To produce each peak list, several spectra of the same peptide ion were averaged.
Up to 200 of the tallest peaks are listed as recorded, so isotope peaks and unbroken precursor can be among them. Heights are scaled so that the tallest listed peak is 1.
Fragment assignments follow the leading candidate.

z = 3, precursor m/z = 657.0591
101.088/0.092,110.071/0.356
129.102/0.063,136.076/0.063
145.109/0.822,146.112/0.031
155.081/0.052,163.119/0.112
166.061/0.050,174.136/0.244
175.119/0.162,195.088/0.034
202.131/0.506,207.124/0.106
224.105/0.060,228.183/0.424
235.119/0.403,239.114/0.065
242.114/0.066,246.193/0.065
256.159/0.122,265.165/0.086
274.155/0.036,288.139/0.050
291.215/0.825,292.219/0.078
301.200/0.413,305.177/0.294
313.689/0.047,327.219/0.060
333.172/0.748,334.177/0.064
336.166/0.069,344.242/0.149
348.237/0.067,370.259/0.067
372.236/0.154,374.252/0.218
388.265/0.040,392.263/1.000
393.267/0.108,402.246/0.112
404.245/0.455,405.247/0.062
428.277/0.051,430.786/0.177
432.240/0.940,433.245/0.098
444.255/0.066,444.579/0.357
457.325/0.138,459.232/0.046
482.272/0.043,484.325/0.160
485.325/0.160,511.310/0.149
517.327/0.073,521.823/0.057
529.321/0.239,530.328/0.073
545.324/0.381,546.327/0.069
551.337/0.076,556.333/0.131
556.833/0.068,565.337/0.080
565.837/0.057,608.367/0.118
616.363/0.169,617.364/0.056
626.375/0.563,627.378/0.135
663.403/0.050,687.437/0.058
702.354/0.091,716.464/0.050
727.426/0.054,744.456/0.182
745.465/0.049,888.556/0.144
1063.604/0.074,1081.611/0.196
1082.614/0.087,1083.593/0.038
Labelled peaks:
- 110.07: Imm-H
- 145.11: tag ion
- 146.11: tag ion+i
- 155.08: internal PG
- 174.14: a1
- 202.13: b1
- 207.12: internal PH-CO
- 224.11: internal PGS-H2O
- 235.12: internal PH
- 239.11: internal HT
- 242.11: internal PGS
- 256.16: y3-H2O(2+)
- 265.17: y3(2+)
- 291.22: y1
- 292.22: y1+i
- 305.18: a2
- 313.69: y4(2+)
- 333.17: b2
- 334.18: b2+i
- 336.17: internal TPH
- 344.24: internal AK(itraq4)
- 370.26: internal K(itraq4)P
- 374.25: y2-H2O
- 392.26: y2
- 393.27: y2+i
- 404.25: a3
- 405.25: a3+i
- 432.24: b3
- 433.25: b3+i
- 457.33: internal LAK(itraq4)
- 511.31: y3-H2O
- 517.33: a4
- 521.82: b8(2+)
- 529.32: y3
- 530.33: y3+i
- 545.32: b4
- 546.33: b4+i
- 556.33: b9-H2O(2+)
- 556.83: b9-H2O(2+)+i
- 565.34: b9(2+)
- 565.84: b9(2+)+i
- 608.37: y4-H2O
- 616.36: b5
- 617.36: b5+i
- 626.38: y4
- 627.38: y4+i
- 663.40: b11-H2O(2+)
- 727.43: y5
- 888.56: b6
- 1063.60: y9-H2O
- 1081.61: y9
- 1082.61: y9+i
Proposed peptide: (itraq4)-GMVLAK(itraq4)PGSITPHTK(itraq4)
How sure: 0.99
Mods: an iTRAQ 4-plex tag on the N-terminus, an iTRAQ 4-plex tag on K6 and an iTRAQ 4-plex tag on K15; Chemical formula: C80[13C]9H153N22[15N]3O22S; Calculated monoisotopic mass: 1968.1556 Da; Intensity explained: 76%; Source protein: Elongation factor Tu, chloroplastic (TUFA, P17745); Location: 367-381; Organism: Arabidopsis thaliana

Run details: The sample was obtained from Arabidopsis thaliana. Ions fragmented via HCD.